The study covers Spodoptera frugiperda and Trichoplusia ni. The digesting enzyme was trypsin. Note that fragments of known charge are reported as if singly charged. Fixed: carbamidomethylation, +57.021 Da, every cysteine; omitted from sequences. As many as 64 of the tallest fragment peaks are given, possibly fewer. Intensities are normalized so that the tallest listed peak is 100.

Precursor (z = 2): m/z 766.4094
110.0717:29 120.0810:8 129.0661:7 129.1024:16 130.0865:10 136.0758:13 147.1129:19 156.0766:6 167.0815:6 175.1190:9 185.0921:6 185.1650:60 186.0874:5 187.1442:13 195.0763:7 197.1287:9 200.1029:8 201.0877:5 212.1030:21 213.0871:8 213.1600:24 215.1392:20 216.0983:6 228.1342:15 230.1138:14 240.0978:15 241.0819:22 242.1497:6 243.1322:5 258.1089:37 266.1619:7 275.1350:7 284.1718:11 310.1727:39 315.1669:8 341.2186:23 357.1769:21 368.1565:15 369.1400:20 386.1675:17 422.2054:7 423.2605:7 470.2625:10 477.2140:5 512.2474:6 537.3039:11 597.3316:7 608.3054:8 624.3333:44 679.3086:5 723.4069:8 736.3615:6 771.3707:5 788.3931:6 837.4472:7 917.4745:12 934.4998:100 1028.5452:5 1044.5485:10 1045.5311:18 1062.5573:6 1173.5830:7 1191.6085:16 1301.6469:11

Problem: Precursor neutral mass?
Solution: M = (m/z − 1.00728) × 2 = 1530.804 Da.

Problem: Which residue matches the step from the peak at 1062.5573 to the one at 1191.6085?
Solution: The two peaks differ by 129.0512; this matches glutamate (E), residue mass 129.0426.

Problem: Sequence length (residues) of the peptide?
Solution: Length: 13 residues.

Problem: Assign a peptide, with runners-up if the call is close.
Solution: LVQEQPNVSNLYK (99%)

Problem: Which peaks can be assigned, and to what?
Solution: [(934.4998, "y8"), (185.1650, "a2"), (624.3333, "y5"), (310.1727, "y2"), (258.1089, "int. QE"), (213.1600, "b2"), (341.2186, "b3"), (357.1769, "int. VQE"), (212.1030, "int. PN"), (147.1129, "y1"), (1045.5311, "y9-NH3"), (386.1675, "int. QEQ"), (129.1024, "y1-H2O"), (1191.6085, "y10"), (228.1342, "int. VQ"), (368.1565, "int. QEQ-H2O"), (240.0978, "int. QE-H2O"), (230.1138, "int. QE-CO"), (136.0758, "immonium Y"), (917.4745, "y8-NH3"), (537.3039, "y4"), (1301.6469, "y11-H2O"), (470.2625, "b4"), (130.0865, "y1-NH3"), (1044.5485, "y9-H2O"), (315.1669, "int. SNL"), (723.4069, "y6"), (837.4472, "y7"), (423.2605, "y3"), (1173.5830, "y10-H2O"), (512.2474, "int. PNVSN"), (1062.5573, "y9")]

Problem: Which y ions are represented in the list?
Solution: y1, y2, y3, y4, y5, y6, y7, y8, y9 and y10.

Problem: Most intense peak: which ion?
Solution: The ion at m/z 934.4998 is y8, corresponding to the last 8 residues (PNVSNLYK), charge 1+.